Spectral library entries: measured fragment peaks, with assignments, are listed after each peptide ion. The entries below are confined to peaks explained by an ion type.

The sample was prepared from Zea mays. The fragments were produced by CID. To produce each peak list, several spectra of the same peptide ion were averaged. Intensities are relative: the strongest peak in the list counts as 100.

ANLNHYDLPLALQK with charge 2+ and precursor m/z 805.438
275.167 49 y2
388.251 38 y3
459.288 34 y4
519.747 23 b9^2
522.266 24 a5
550.262 46 b5
572.368 11 y5
576.286 17 b10^2
599.329 38 y10^2
611.802 26 b11^2
612.305 30 b11^2 iso1
656.348 33 y11^2
669.419 85 y6
670.414 27 y6 iso1
713.329 33 b6
714.322 15 b6 iso1
782.499 32 y7
796.914 91 precursor-NH3^2
828.352 61 b7
897.526 35 y8
913.442 28 a8
941.434 100 b8
1060.592 56 y9
1151.565 23 b10
1197.650 34 y10
1198.637 20 y10 iso1
1222.606 26 b11
1335.683 17 b12
Confidence: firm

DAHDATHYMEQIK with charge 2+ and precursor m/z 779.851
371.232 28 y3-NH3
389.137 20 int MEQ
510.178 49 b5
517.284 44 y4
586.217 29 b10^2
593.217 18 b6-H2O
611.223 28 b6
648.340 30 y5
677.808 20 y11-H2O^2
678.310 31 y11-NH3^2
686.812 89 y11^2
748.285 51 b7
749.277 14 b7 iso1
770.824 19 precursor-H2O^2
771.323 100 precursor-NH3^2
948.448 57 y7
1031.489 16 y8-H2O
1103.504 19 y9-NH3
1120.528 35 y9
1171.448 36 b10
1299.488 17 b11
Confidence: firm

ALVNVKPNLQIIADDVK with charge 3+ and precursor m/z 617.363
398.231 11 b4
476.228 16 y4
497.299 15 b5
539.317 13 b10^2
547.263 49 y5
613.334 20 y11^2
660.345 99 y6
677.380 37 y12^2
726.915 18 y13^2
773.429 75 y7
783.934 85 y14^2
824.955 14 y15-NH3^2
833.469 100 y15^2
836.487 15 b8
884.459 10 y8-NH3
901.487 23 y8
949.568 15 b9
1077.628 16 b10
1225.664 26 y11
Confidence: firm

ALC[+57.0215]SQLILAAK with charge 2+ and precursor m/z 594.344
289.183 12 y3
345.153 12 b3
358.112 9 int C[+57.0215]SQ-H2O
376.124 9 int C[+57.0215]SQ
402.263 24 y4
493.271 7 y9-H2O^2
502.277 20 y9^2
515.348 30 y5
560.242 9 b5
628.430 42 y6
673.325 12 b6
739.460 7 y7-NH3
756.486 30 y7
786.406 11 b7
843.519 100 y8
1003.546 83 y9
Confidence: firm